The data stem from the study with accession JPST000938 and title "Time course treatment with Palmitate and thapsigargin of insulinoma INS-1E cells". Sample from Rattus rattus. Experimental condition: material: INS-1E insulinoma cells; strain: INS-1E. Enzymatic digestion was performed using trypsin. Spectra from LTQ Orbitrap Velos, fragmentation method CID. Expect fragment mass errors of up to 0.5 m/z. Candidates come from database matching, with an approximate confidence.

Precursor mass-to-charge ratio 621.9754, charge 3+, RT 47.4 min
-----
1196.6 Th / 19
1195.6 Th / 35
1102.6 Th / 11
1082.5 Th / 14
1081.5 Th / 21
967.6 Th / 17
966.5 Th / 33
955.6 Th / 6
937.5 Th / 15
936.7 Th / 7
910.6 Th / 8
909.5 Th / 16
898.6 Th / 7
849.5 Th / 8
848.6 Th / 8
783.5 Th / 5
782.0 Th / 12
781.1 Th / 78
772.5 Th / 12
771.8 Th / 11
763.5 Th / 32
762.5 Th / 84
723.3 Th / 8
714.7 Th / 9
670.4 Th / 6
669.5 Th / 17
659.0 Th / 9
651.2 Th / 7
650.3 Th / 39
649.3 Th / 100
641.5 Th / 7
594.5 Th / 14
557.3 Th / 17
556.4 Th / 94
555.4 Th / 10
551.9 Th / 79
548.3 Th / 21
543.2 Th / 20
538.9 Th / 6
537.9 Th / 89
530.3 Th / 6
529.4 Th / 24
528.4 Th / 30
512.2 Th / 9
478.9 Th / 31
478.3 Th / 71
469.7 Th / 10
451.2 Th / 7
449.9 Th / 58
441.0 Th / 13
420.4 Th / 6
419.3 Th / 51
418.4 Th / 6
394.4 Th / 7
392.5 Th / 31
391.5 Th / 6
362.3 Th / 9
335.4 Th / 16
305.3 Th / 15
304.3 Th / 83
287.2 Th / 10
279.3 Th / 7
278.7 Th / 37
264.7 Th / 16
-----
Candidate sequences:
1. (itraq8)-GGHINDGFLTEDER | 99%
Elemental formula: C72[13C]7H122N23[15N]O28
Calculated monoisotopic mass: 1862.9066 Da
Mass error: -1.2 ppm
Matched intensity: 76%
Backbone bonds with an ion: 10 of 13
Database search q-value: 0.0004
Protein match: Collectrin (Cltrn, Q9ESG3)
Location: 205-218
Precursor neutral mass: 1862.904 Da
Ions assigned: 649.3 = y5 | 556.4 = b3 | 762.5 = y6 | 304.3 = y2 | 551.9 = b8(2+) | 781.1 = b12(2+) | 478.3 = b7(2+) | 449.9 = b6(2+) | 419.3 = b2 or y3 | 650.3 = y5+i | 278.7 = b3(2+) | 1195.6 = y10 | 966.5 = y8 | 763.5 = y6+i | 392.5 = b5(2+) | 528.4 = a3 | 1081.5 = y9 | 548.3 = y4 | 1196.6 = y10+i | 967.6 = y8+i | 557.3 = b3+i | 669.5 = b4 | 335.4 = b4(2+) | 909.5 = y7 | 937.5 = b7-18 | 1082.5 = y9+i | 1102.6 = b8 | 287.2 = y2-17 | 362.3 = b1 | 659.0 = b10(2+) | 910.6 = y7+i | 898.6 = b6 | 641.5 = a4 | 670.4 = b4+i | 955.6 = b7 | 783.5 = b5